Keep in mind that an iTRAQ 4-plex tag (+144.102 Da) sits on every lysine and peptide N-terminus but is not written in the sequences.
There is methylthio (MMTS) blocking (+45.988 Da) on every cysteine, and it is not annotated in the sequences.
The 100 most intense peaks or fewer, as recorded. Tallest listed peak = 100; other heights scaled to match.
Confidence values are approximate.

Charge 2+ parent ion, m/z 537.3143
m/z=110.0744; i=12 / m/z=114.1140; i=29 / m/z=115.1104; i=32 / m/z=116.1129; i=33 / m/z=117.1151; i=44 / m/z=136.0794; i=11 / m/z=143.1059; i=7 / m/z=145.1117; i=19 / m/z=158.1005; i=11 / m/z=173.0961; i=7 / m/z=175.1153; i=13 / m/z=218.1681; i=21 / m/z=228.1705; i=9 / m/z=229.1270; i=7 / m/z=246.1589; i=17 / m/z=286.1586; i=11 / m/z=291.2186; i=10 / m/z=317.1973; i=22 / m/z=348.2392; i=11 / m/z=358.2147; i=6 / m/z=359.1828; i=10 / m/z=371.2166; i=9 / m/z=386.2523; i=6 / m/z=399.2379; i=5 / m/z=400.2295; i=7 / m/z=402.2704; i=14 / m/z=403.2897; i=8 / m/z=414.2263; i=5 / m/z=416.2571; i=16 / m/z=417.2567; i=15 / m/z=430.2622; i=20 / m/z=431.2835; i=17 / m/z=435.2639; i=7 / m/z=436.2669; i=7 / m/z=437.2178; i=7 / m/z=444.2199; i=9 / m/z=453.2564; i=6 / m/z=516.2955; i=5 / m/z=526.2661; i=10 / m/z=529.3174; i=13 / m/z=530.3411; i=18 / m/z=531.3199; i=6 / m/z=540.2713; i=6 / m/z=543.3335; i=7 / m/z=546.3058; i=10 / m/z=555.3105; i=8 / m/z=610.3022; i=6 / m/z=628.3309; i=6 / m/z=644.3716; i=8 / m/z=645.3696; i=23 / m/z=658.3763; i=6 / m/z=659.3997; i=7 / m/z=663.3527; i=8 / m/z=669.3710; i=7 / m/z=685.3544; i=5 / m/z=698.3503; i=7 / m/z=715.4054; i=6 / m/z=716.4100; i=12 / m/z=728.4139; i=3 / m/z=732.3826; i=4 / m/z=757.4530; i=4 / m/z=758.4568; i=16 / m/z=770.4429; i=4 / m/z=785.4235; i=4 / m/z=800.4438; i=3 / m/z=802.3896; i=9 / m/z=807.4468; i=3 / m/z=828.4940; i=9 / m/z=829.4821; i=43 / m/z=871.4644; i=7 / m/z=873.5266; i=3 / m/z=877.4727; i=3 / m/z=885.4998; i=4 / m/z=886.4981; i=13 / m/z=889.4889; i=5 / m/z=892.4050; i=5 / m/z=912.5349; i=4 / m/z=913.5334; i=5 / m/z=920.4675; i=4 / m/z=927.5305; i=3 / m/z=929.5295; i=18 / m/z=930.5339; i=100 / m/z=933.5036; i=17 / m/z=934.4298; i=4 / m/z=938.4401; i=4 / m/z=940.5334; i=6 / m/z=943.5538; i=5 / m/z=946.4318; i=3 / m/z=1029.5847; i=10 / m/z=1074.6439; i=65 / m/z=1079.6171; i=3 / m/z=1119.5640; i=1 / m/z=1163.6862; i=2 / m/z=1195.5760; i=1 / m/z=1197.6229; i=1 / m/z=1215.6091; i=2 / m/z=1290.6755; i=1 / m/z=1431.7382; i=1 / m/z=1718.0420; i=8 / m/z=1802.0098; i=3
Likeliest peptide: TAIVEGLAR
Confidence: 0.90
Competing matches: none in contention
Mods: only the fixed ones; Monoisotopic mass: 1072.6362 Da; Mass error: -20.7 ppm; Bond coverage: 7 of 8; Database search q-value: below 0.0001; Protein: ATP-dependent Clp protease ATP-binding subunit ClpA (clpA, A0A179BIN7); Organism: Acidithiobacillus ferrooxidans; Stretches of unproven order: V4-E5
Fragment matches:
- reporter ion, 114.1140
- reporter ion, 115.1104
- reporter ion, 116.1129
- reporter ion, 117.1151
- y1, 175.1153
- y2-NH3, 229.1270
- b1, 246.1589
- b2, 317.1973
- y4-NH3, 399.2379
- y4, 416.2571
- y6, 644.3716
- b5, 658.3763
- b6, 715.4054
- y7, 757.4530
- b7, 828.4940

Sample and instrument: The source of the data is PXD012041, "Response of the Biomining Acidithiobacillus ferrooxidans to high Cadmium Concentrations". Sample from Acidithiobacillus ferrooxidans ATCC 53993. Sample details: strain: ATCC 53993; material: cells; itraq mix: control (114), adapted to 100 mM CdSO4 (115), 60 min shock in 75 mM CdSO4 (116). Proteolytic enzyme: trypsin. What were the spectra measured on? TripleTOF 5600.